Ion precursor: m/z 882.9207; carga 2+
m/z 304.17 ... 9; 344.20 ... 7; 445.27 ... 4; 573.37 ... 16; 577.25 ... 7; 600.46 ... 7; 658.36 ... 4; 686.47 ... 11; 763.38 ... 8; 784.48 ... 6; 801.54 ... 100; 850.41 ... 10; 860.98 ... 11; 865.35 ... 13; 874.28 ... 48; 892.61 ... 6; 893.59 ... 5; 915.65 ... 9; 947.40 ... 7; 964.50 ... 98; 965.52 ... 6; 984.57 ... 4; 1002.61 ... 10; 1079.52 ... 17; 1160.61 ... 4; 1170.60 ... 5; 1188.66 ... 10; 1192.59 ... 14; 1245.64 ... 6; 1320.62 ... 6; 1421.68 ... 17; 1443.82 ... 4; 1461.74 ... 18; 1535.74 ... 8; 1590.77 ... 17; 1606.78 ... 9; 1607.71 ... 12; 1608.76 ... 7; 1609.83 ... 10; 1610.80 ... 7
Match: [TMT6plex]-NTQIDNSWGSEER
Estimated probability: 99%
PTMs: a TMT 6/10/11-plex tag on the N-terminus
Calculated mass: 1763.8277 Da
Mass error: -0.5 ppm
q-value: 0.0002
Ion assignments:
m/z 304.17 ... 9 "y(2)"; 344.20 ... 7 "b(1)"; 445.27 ... 4 "b(2)"; 573.37 ... 16 "b(3)"; 577.25 ... 7 "y(5)"; 600.46 ... 7 "?"; 658.36 ... 4 "a(4)"; 686.47 ... 11 "b(4)"; 763.38 ... 8 "y(6)"; 784.48 ... 6 "b(5)-NH3"; 801.54 ... 100 "b(5)"; 850.41 ... 10 "y(7)"; 860.98 ... 11 "?"; 865.35 ... 13 "?"; 874.28 ... 48 "prec-H2O^2"; 892.61 ... 6 "?"; 893.59 ... 5 "?"; 915.65 ... 9 "b(6)"; 947.40 ... 7 "y(8)-NH3"; 964.50 ... 98 "y(8)"; 965.52 ... 6 "y(8) M+1"; 984.57 ... 4 "b(7)-H2O"; 1002.61 ... 10 "b(7)"; 1079.52 ... 17 "y(9)"; 1160.61 ... 4 "a(8)"; 1170.60 ... 5 "b(8)-H2O"; 1188.66 ... 10 "b(8)"; 1192.59 ... 14 "y(10)"; 1245.64 ... 6 "b(9)"; 1320.62 ... 6 "y(11)"; 1421.68 ... 17 "y(12)"; 1443.82 ... 4 "b(11)-H2O"; 1461.74 ... 18 "b(11)"; 1535.74 ... 8 "?"; 1590.77 ... 17 "b(12)"; 1606.78 ... 9 "?"; 1607.71 ... 12 "?"; 1608.76 ... 7 "?"; 1609.83 ... 10 "?"; 1610.80 ... 7 "?"

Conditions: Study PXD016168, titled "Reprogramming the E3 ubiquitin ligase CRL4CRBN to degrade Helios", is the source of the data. Sample: Homo sapiens. Sample details: run type: fraction series; strain: Jurkat; material: cells; health: T-cell acute lymphoblastic leukemia cell line; time: 4 hours; tmt channels: vehicle (DMSO) x3, ALV1 1 µM, ALV2 1 µM; fraction: 16. Digestion: trypsin. Acquisition: CID on Orbitrap Fusion Lumos. Fragment m/z values are accurate only to about 0.5.